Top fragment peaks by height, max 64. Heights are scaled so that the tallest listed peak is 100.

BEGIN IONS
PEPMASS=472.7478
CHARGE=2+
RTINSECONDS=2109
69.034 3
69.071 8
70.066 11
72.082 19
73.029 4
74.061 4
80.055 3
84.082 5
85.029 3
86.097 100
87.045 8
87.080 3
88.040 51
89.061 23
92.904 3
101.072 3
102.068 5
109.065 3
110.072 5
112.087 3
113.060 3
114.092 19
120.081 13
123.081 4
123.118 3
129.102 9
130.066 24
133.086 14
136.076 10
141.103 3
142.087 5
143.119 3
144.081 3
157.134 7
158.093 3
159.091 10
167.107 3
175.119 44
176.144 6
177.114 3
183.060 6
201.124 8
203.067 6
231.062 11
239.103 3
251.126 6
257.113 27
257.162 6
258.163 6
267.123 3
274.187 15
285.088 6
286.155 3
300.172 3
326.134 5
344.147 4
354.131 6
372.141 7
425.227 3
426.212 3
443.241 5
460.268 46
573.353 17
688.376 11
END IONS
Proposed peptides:
1) (+27.99)-IDDIWVR (high)
Mods: formylation on the N-terminus | Calculated monoisotopic mass: 943.4763 Da | Error: +5.0 ppm | Intensity explained: 64% | Bond coverage: 6 of 6 | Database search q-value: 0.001 | Organism: Nitrospira moscoviensis | Neutral mass: 943.481 Da
Matched peaks:
86.097,immonium L/I
88.040,immonium D
460.268,y3
175.119,y1
257.113,b2
114.092,a1
72.082,immonium V
573.353,y4
274.187,y2
688.376,y5
231.062,internal DD
159.091,immonium W
372.141,b3
354.131,b3-18
258.163,internal WV-28
203.067,internal DD-28
257.162,y2-17
443.241,y3-17
142.087,b1
344.147,a3
239.103,b2-18
300.172,internal IW
112.087,immonium R-17
158.093,y1-17
286.155,internal WV

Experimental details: The sample was obtained from Nitrospira moscoviensis. Conditions of this sample: strain: M-1; genome: NZ_CP011801.1; material: cells; medium: NOB mineral salts medium with nitrite; setting: membrane bioreactor, steady state; extract: membrane protein fraction (DDM solubilised). Enzyme: trypsin. Spectra from Q Exactive.